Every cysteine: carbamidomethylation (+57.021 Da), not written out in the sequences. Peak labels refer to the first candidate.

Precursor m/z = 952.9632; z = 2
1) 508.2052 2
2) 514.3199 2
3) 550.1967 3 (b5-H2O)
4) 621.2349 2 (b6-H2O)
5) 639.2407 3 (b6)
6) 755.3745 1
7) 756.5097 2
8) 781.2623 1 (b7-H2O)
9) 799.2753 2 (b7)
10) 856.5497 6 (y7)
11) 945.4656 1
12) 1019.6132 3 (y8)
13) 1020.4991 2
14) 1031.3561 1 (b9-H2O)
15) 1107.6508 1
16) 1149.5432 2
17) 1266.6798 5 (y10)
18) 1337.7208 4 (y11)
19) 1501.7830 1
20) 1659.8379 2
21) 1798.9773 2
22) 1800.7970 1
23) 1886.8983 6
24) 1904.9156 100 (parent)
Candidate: MDGTYACSYTPLK[hydroxyisobutyryl]AIK, about even
Measured neutral mass: 1903.912 Da

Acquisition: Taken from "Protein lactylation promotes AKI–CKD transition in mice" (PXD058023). Sampled organism(s): Mus musculus. Sample conditions: material: kidney. The peptides come from proteins digested with trypsin. Tandem mass spectra were obtained on timsTOF Pro. Peaks come from MaxQuant's processed lists, in which most multiply charged fragments are given as 1+.